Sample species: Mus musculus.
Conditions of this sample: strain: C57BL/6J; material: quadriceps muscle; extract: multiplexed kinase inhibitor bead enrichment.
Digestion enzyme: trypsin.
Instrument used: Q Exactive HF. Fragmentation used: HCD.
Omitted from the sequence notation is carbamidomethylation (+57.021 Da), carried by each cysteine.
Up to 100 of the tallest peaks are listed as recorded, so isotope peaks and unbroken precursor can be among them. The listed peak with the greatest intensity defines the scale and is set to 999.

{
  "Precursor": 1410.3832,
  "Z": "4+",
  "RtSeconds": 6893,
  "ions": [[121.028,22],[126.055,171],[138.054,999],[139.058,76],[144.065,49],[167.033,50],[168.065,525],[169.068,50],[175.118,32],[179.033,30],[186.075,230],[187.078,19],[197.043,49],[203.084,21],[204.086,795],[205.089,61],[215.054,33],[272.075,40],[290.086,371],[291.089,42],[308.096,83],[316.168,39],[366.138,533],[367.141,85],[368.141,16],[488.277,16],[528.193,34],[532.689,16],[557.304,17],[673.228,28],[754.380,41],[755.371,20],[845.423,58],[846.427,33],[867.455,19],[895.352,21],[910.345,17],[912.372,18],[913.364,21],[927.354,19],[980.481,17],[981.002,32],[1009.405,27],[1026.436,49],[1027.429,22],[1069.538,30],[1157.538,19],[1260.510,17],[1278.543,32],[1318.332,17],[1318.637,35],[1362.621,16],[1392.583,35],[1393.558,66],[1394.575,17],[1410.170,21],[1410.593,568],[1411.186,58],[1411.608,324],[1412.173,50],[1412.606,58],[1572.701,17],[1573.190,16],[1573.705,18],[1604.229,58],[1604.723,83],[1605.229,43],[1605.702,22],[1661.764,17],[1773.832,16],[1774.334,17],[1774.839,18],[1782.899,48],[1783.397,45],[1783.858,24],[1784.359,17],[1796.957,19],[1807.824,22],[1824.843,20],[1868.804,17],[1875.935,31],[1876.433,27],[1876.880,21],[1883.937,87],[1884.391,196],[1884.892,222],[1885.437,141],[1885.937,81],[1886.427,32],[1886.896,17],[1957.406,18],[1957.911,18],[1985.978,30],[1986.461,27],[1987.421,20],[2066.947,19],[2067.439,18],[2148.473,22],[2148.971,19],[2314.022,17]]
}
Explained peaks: 175.118 y1+; 488.277 y4+; 754.380 y6+; 867.455 y7+; 203.084 b2+; 316.168 b3+; 557.304 b5+; 1362.621 b12+; 1886.896 b17-H2O+; 138.054 oxonium HexNAc fragment; 144.065 oxonium HexNAc fragment; 168.065 oxonium HexNAc-2H2O; 186.075 oxonium HexNAc-H2O; 204.086 oxonium HexNAc; 290.086 oxonium NeuGc-H2O; 308.096 oxonium NeuGc; 366.138 oxonium HexHexNAc; 528.193 oxonium Hex2HexNAc; 1883.937 Y1++; 139.058 oxonium HexNAc fragment M+1; 169.068 oxonium HexNAc-2H2O M+1; 187.078 oxonium HexNAc-H2O M+1; 205.089 oxonium HexNAc M+1; 291.089 oxonium NeuGc-H2O M+1; 367.141 oxonium HexHexNAc M+1; 368.141 oxonium HexHexNAc M+2
Best match: MALLQYGSQNQQQVAFPLTYN(HexNAc4Hex4NeuGc2)VTTIHEALER (prob. 90%)
Modified residues: an N-glycan of composition HexNAc4Hex4NeuGc2 on N21
Explained intensity: 54%
Backbone bonds with an ion: 8 of 30
Protein: Collagen alpha-2(VI) chain (Col6a2, Q02788)
Residues: 892-922
Precursor neutral mass: 5637.504 Da